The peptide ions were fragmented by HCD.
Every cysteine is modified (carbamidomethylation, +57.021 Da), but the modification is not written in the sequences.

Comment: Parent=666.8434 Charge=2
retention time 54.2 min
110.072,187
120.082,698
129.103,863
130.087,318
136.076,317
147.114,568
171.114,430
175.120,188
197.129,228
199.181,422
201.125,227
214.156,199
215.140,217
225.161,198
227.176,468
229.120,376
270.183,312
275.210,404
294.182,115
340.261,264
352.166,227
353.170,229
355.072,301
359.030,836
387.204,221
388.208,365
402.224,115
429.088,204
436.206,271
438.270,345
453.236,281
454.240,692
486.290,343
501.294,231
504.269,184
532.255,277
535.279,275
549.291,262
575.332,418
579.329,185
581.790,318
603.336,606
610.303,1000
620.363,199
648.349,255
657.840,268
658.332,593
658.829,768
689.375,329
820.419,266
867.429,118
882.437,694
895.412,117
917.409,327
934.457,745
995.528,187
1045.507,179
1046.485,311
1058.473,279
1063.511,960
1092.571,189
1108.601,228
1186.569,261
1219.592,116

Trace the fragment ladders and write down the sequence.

In neutral form, the 2+ precursor at m/z 666.8434 has a mass of 1331.672 Da.

y-ion ladder, read starting at the C-terminus, from H2O plus a proton (19.018):
y1 147.114: +128.096 = K
y2 275.210: +128.096 = K
y3 438.270: +163.060 = Y
y4 575.332: +137.062 = H
y5 689.375: +114.043 = N
y6 820.419: +131.044 = M
y7 934.457: +114.038 = N
y8 1063.511: +129.054 = E
y10 1219.592: +156.081 = possibly G + V
Between the last y ion and the whole peptide (MH+): 113.09 = L/I

b series | from N-terminus | start H+ (1.007):
b2 171.114: +170.107 = possibly A + V, or G + L/I
b3 270.183: +99.069 = V
b(n) 895.412: +625.229 = unidentified residues
b(n) 1058.473: +163.061 = Y
b(n) 1186.569: +128.096 = K
Remainder from the last b ion to MH+ minus water: 128.10 = K

Between the cleavages of b 171.114 and y 1219.592, by the precursor mass: 57.02 = G

The matched sequence, LGVENMNHYKK, has a theoretical mass of 1331.666 Da. These steps cannot tell L from I.

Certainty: 99%
Peaks accounted for:
m/z 110.07: immonium H
m/z 129.10: y1-H2O
m/z 130.09: y1-NH3
m/z 136.08: immonium Y
m/z 147.11: y1
m/z 171.11: b2
m/z 201.13: int. VE-CO
m/z 229.12: int. VE
m/z 270.18: b3
m/z 275.21: y2
m/z 438.27: y3
m/z 532.26: y8^2
m/z 575.33: y4
m/z 581.79: y9^2
m/z 610.30: y10^2
m/z 657.84: precursor-H2O^2
m/z 658.33: precursor-NH3^2
m/z 658.83: precursor-NH3^2+i
m/z 689.38: y5
m/z 820.42: y6
m/z 895.41: b8
m/z 934.46: y7
m/z 1045.51: y8-H2O
m/z 1046.49: y8-NH3
m/z 1058.47: b9
m/z 1063.51: y8
m/z 1186.57: b10
m/z 1219.59: y10